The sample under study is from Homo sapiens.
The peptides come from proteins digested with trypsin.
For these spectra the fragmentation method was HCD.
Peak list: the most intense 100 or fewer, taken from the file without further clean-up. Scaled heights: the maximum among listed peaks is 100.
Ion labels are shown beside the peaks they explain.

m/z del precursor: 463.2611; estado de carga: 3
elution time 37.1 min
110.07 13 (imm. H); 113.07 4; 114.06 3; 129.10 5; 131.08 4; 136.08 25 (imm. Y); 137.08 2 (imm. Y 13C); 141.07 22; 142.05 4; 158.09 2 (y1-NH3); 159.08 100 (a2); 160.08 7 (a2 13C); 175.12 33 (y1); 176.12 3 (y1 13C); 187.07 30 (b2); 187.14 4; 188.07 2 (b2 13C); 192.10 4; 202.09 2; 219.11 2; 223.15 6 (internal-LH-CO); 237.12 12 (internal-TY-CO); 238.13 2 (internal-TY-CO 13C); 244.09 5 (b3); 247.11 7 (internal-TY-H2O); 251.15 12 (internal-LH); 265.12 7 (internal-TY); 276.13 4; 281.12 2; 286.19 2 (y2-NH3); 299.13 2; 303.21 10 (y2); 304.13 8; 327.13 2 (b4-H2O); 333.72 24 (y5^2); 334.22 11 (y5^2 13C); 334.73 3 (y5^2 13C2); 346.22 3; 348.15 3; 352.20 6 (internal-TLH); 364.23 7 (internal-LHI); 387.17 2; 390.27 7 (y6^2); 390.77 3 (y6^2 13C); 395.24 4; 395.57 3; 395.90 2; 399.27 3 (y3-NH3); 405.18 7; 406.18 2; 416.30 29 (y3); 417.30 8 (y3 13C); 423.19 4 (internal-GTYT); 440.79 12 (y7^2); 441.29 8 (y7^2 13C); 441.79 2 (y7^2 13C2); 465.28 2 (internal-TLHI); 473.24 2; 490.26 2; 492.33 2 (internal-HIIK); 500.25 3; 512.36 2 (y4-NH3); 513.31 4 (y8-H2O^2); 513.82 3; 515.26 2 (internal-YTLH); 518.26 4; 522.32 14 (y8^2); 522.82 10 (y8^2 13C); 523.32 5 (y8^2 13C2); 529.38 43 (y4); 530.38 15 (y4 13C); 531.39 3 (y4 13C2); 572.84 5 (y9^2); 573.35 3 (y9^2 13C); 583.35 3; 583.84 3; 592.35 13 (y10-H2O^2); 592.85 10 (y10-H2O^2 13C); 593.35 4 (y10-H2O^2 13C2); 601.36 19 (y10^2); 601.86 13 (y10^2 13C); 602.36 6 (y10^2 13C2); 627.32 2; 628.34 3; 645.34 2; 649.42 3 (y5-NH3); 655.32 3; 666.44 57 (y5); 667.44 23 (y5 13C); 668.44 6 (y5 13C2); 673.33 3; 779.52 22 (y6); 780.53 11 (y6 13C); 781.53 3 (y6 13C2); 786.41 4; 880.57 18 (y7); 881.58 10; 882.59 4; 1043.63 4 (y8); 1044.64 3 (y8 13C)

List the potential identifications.
* DAGTYTLHIIKR, probability 99%

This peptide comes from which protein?
Pregnancy-specific beta-1-glycoprotein 9 (PSG9, Q00887), residues 116 to 127.

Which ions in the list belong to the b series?
b2 and b3.